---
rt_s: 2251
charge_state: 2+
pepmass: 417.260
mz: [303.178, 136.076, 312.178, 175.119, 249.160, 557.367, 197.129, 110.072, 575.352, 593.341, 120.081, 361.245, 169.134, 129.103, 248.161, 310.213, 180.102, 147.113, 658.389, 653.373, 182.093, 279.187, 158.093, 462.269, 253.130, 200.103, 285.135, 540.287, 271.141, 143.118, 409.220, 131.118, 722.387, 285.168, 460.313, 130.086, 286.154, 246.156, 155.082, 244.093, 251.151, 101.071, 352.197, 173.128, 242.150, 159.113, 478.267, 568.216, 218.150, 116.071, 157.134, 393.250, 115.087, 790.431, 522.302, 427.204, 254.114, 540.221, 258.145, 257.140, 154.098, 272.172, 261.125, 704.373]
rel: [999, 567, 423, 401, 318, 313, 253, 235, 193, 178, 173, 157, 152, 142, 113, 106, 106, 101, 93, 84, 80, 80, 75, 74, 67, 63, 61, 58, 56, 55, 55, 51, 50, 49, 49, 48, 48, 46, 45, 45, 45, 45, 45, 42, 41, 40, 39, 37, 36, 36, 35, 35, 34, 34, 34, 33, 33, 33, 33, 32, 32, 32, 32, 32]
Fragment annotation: y1 +K (147.113); y2 +T (248.161); y3 +L (361.245); y4 +V (460.313); y5 +P (557.367); y5++ (279.187); y1-H2O (129.103); y1-NH3 (130.086); a2 (249.160); internal PVL (310.213); immonium Y (136.076)
Likeliest peptide: LYPVLTK
Confidence in the match: 98%
Modified residues: none; Formula: C41H68N8O10; Explained intensity: 28%; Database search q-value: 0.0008

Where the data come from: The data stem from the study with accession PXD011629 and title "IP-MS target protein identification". Sample details: material: SDS-PAGE gel band of immunoprecipitate; treatment: immunoprecipitation with monoclonal antibody; extract: antibody pull-down, in-gel digest. The peptides come from proteins digested with trypsin. Fragmentation | HCD.